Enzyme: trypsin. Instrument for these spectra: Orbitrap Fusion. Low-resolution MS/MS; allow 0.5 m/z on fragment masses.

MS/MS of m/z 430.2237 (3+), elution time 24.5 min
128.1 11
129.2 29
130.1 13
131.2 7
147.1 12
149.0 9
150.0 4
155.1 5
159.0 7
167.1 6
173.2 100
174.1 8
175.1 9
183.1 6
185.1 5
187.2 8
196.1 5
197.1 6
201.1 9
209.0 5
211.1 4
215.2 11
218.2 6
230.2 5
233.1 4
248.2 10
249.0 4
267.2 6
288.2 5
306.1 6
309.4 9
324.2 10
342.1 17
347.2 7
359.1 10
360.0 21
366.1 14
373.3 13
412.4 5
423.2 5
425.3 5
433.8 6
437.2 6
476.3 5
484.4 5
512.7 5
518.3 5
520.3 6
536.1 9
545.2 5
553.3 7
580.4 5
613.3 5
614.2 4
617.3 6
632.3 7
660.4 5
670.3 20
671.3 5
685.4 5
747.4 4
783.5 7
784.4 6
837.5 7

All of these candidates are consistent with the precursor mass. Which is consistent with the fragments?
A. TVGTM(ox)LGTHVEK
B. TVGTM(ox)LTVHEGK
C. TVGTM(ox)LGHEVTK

It's C: TVGTM(ox)LGHEVTK. Matched ions (b and y): 8 for A, 7 for B and 11 for C.

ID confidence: near certain, 99%
Ions assigned:
* 129.2 = y1-18
* 147.1 = y1
* 173.2 = a2
* 183.1 = b2-18
* 201.1 = b2
* 248.2 = y2
* 347.2 = y3
* 359.1 = b4
* 476.3 = y4
* 613.3 = y5
* 670.3 = y6
* 671.3 = y6 isotope
* 783.5 = y7